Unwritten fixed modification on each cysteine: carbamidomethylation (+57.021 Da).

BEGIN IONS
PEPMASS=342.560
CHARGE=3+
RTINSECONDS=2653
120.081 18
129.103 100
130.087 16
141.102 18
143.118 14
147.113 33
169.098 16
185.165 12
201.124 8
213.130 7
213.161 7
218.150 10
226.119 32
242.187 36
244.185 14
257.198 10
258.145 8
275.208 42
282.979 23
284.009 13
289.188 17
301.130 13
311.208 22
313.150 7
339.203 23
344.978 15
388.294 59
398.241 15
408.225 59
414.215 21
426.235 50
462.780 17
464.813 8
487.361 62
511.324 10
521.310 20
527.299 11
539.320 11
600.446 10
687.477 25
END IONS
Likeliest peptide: PAGLSLVLKK (90%)
Modifications: none
Molecular formula: C48H88N12O12
Explained intensity: 80%
Backbone bonds with an ion: 9 of 9
Source protein: Connector enhancer of kinase suppressor of ras 1 (CNKSR1, Q969H4)
Protein positions: 274-283
Neutral mass: 1024.658 Da
Order not shown by the fragments: none
Annotation:
- 147.113: y1+
- 275.208: y2+
- 388.294: y3+
- 487.361: y4+
- 244.185: y4++
- 600.446: y5+
- 687.477: y6+
- 464.813: y9++
- 169.098: b2+
- 226.119: b3+
- 339.203: b4+
- 426.235: b5+
- 539.320: b6+
- 129.103: y1-H2O+
- 130.087: y1-NH3+
- 257.198: y2-H2O+
- 408.225: b5-H2O+
- 521.310: b6-H2O+
- 141.102: a2+
- 311.208: a4+
- 398.241: a5+
- 511.324: a6+
- 185.165: int(LV-CO)
- 201.124: int(LS)
- 213.161: int(LV)
- 242.187: int(LK)
- 258.145: int(GLS)

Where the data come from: Sampled organism(s): Homo sapiens. The technique used to fragment the peptides was HCD.